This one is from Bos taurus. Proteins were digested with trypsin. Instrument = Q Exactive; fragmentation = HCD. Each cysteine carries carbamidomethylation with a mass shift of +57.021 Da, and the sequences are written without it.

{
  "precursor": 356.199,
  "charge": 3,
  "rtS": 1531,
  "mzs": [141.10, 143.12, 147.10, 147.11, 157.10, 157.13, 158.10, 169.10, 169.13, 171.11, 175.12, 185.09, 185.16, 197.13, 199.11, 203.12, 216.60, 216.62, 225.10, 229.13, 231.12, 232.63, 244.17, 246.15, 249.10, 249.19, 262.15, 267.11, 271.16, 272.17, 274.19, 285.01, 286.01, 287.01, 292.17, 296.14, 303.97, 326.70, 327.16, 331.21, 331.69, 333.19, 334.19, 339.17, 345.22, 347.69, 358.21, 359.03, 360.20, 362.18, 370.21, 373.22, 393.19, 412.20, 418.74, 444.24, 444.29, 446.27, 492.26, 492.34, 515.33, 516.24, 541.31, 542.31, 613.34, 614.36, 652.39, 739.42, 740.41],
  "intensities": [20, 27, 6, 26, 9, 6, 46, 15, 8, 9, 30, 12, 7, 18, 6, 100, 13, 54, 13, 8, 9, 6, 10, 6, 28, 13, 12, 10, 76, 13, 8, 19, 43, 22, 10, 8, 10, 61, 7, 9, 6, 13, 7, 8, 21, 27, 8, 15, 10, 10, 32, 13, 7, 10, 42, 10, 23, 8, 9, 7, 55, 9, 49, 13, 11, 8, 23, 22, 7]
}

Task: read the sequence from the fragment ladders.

The precursor ion (m/z 356.199, charge 3+) has a neutral mass of 1065.575 Da.

In the y series, reading runs from the C-terminus and begins at water plus a proton (19.018):
y1 175.12: +156.10 = R
y2 246.15: +71.03 = A
y3 345.22: +99.07 = V
y4 444.29: +99.07 = V
y5 515.33: +71.04 = A
y6 652.39: +137.06 = H
y7 739.42: +87.03 = S
The whole peptide (MH+) lies 327.16 above the last y ion, matching a stretch of undetermined residues

Together the steps give [gap 327.16]SHAVVAR, with each open stretch written as its mass.

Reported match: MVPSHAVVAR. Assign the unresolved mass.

- MVP: calculated 327.162, observed 327.16
Total: 1065.575 Da calculated, 1065.575 Da from the precursor.

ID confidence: high
Peak identities: {"175.12": "y1", "246.15": "y2", "345.22": "y3", "444.29": "y4", "515.33": "y5", "652.39": "y6", "326.70": "y6^2", "739.42": "y7", "370.21": "y7^2", "418.74": "y8^2", "231.12": "b2", "229.13": "y2-17", "203.12": "a2", "296.14": "int. SHA", "393.19": "int. PSHA", "492.26": "int. PSHAV"}